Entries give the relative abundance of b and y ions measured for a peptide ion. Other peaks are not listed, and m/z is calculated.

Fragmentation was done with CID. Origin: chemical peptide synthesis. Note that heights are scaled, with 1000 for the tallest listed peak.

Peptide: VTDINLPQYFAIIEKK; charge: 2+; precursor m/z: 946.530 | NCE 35
1236.699	1000 (y10)
788.958	190 (y13^2+)
846.472	150 (y14^2+)
1463.826	130 (y12)
656.361	110 (b6)
1349.783	110 (y11)
543.277	70 (b5)
896.996	60 (y15^2+)
517.334	50 (y4)
732.417	50 (y12^2+)
873.477	50 (b15^2+)
1375.726	50 (b12)
701.456	40 (y6)
848.524	40 (y7)
881.473	40 (b8)
404.250	30 (y3)
1011.587	30 (y8)
316.150	20 (b3)
429.234	20 (b4)
618.853	20 (y10^2+)
630.419	20 (y5)
675.395	20 (y11^2+)
753.414	20 (b7)
1044.536	20 (b9)
1139.646	20 (y9)
1191.604	20 (b10)
1262.642	20 (b11)
1488.810	20 (b13)
1617.852	20 (b14)
275.208	10 (y2)

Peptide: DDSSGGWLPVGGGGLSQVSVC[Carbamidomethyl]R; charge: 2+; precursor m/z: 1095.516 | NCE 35
1372.700	1000 (y14)
1176.579	260 (y12)
818.332	250 (b8)
1062.536	190 (y10)
1485.784	150 (y15)
1014.453	110 (b10)
835.409	100 (y7)
521.250	90 (y4)
686.854	80 (y14^2+)
705.247	60 (b7)
1119.557	60 (y11)
1355.623	60 (b15)
620.318	50 (y5)
836.435	50 (y16^2+)
893.457	50 (y18^2+)
980.489	50 (y20^2+)
1005.515	50 (y9)
1669.782	50 (b18)
588.793	40 (y12^2+)
748.377	40 (y6)
948.493	40 (y8)
1071.474	40 (b11)
743.396	30 (y15^2+)
915.384	30 (b9)
1038.002	30 (y21^2+)
864.946	20 (y17^2+)
936.973	20 (y19^2+)
1185.517	20 (b13)
1242.539	20 (b14)
1275.647	20 (y13)
1570.713	20 (b17)
1671.864	20 (y16)
1756.814	20 (b19)
1855.882	20 (b20)
335.150	10 (y2)
1128.496	10 (b12)
1442.655	10 (b16)

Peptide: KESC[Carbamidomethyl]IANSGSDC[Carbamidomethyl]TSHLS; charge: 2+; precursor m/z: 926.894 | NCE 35
874.372	1000 (b16^2+)
817.830	540 (b15^2+)
803.372	250 (b7)
1235.496	230 (y12)
1149.484	200 (b11)
1050.416	180 (y10)
1164.459	170 (y11)
704.303	130 (y6)
963.384	130 (y9)
1497.594	100 (b14)
689.329	90 (b6)
819.330	80 (y7)
890.404	80 (b8)
618.292	70 (b5)
1348.580	50 (y13)
1410.562	50 (b13)
1595.642	50 (y15)
862.846	40 (y16^2+)
906.362	40 (y8)
356.193	30 (y3)
443.225	30 (y4)
754.809	30 (y14^2+)
1034.457	30 (b10)
1309.515	30 (b12)
544.273	20 (y5)
749.301	20 (b14^2+)
798.325	20 (y15^2+)
947.425	20 (b9)
1508.610	20 (y14)
1724.685	20 (y16)
505.208	10 (b4)

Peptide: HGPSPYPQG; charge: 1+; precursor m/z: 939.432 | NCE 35
639.289	1000 (b6)
802.373	840 (y8)
745.352	540 (y7)
561.267	460 (y5)
864.400	310 (b8)
301.151	290 (y3)
379.172	80 (b4)
648.299	70 (y6)
736.341	50 (b7)
464.214	40 (y4)
476.225	20 (b5)

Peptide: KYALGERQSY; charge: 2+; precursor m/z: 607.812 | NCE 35
923.458	1000 (y8)
739.337	870 (y6)
1086.521	860 (y9)
517.275	740 (b9^2+)
852.421	440 (y7)
553.273	280 (y4)
476.287	200 (b4)
292.166	130 (b2)
662.351	130 (b6)
682.315	130 (y5)
543.764	90 (y9^2+)
818.452	90 (b7)
473.759	80 (b8^2+)
363.203	70 (b3)
426.714	70 (y7^2+)
533.308	60 (b5)
182.081	50 (y1)
1033.542	50 (b9)
269.113	20 (y2)
370.172	20 (y6^2+)
397.172	20 (y3)
409.730	20 (b7^2+)
462.233	20 (y8^2+)
946.510	20 (b8)

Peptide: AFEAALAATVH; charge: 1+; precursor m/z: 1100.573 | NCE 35
674.351	1000 (b7)
745.388	812 (b8)
603.314	434 (b6)
846.436	396 (b9)
498.267	189 (y5)
427.230	170 (y4)
490.230	151 (b5)
611.351	132 (y6)
753.425	132 (y8)
882.468	132 (y9)
945.504	132 (b10)
348.155	76 (b3)
682.388	76 (y7)
356.193	57 (y3)
419.193	57 (b4)